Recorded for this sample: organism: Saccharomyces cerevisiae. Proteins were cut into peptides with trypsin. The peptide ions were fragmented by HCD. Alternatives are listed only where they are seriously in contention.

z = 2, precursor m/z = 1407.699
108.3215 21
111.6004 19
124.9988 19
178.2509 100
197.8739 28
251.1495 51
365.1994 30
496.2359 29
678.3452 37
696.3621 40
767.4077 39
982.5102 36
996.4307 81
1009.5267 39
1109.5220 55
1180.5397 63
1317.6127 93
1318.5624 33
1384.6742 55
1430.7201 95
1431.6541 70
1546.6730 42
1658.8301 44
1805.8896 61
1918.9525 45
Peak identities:
996.4307 → y8
1109.5220 → y9 +I
1180.5397 → y10 +A
1317.6127 → y11 +H
1430.7201 → y12 +I
1658.8301 → y14 +LD
1805.8896 → y15 +F
1918.9525 → y16 +L
251.1495 → b2 +HL
365.1994 → b3 +N
496.2359 → b4 +M
696.3621 → b6 +TV
1009.5267 → b9 +AEL
1384.6742 → b12 +FLD
678.3452 → b6-H2O
982.5102 → b17-H2O^2+
Match: HLNMTVAELFLDIHAIYEEQQGSR [secure, 99%]
Modifications: none | Explained intensity: 70% | Bonds covered: 12 of 23 | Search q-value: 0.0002 | Neutral mass: 2813.383 Da | Order taken from the database: H1-L2, T5-V6, A7-E8, L11-D12, Y17-R24